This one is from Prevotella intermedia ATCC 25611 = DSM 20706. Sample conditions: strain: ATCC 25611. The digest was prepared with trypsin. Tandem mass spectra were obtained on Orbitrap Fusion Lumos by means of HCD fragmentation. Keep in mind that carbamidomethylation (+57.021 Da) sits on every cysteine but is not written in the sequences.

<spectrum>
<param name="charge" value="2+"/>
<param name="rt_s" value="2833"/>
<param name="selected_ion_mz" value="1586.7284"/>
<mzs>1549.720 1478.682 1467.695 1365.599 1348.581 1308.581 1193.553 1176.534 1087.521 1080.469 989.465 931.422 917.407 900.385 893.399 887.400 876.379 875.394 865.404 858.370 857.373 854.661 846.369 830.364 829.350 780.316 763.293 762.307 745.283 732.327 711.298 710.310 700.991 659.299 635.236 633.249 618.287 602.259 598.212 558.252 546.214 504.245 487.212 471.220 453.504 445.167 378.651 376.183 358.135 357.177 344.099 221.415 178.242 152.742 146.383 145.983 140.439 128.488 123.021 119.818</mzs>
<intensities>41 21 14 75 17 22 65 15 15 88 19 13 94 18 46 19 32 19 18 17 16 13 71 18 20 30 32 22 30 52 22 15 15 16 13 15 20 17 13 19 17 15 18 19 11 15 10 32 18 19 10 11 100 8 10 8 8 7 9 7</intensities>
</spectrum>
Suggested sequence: FSTSNDQIISPASQM[Oxidation]ALGDIYANNNQNDK - very high
PTMs: oxidation on M15
Precursor mass error: +0.2 ppm
Intensity explained: 67%
Fragment assignments: 917.407: y8, 1080.469: y9, 1365.599: y12, 846.369: y7, 1193.553: y10, 732.327: y6, 893.399: b8, 1549.720: y14, 876.379: b8-NH3, 763.293: b7-NH3, 376.183: y3, 780.316: b7, 1308.581: y11, 762.307: b7-H2O, 1478.682: y13, 829.350: y7-NH3, 618.287: y5, 989.465: b9-NH3, 875.394: b8-H2O, 357.177: int DQI, 471.220: int NDQI, 358.135: int NDQ, 865.404: a8, 487.212: y4-NH3, 900.385: y8-NH3, 602.259: int PASQM[Oxidation]A, 1348.581: y12-NH3, 1176.534: y10-NH3, 445.167: int SNDQ, 504.245: y4, 635.236: b6-NH3